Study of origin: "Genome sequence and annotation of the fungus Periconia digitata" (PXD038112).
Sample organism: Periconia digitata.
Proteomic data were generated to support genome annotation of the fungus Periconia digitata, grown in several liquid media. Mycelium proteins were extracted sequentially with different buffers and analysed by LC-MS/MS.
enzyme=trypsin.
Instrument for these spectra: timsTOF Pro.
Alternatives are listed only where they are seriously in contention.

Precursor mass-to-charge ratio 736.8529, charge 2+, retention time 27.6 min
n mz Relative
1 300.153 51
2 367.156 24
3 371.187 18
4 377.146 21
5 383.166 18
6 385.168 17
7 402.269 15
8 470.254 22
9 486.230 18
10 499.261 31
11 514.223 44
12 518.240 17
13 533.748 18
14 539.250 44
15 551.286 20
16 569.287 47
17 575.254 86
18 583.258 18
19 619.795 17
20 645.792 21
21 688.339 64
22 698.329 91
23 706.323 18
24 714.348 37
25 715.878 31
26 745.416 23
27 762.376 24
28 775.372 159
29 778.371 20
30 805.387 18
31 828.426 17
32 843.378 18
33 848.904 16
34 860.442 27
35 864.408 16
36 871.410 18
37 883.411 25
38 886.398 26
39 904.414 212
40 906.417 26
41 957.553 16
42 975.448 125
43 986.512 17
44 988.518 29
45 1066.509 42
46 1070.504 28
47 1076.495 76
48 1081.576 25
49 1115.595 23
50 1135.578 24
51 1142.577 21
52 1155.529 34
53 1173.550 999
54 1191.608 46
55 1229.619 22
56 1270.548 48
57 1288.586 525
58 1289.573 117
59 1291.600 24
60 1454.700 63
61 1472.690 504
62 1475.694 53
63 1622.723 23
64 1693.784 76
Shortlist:
  AIDPTAESLGDMPR (firm, 99%)
PTMs: none | Calculated mass: 1471.6977 Da | Precursor error: -4.4 ppm | Matched intensity: 71% | Cleavages seen: 10 of 13 | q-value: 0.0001 | Species: Periconia digitata
Matched peaks:
* 518.24 = y4
* 575.25 = y5
* 688.34 = y6
* 775.37 = y7
* 904.41 = y8
* 975.45 = y9
* 1076.50 = y10
* 1173.55 = y11
* 1288.59 = y12
* 300.15 = b3
* 569.29 = b6
* 698.33 = b7
* 1070.50 = b11
* 886.40 = y8-18
* 1155.53 = y11-18
* 1270.55 = y12-18
* 551.29 = b6-18
* 1472.69 = prec
* 385.17 = internal DPTA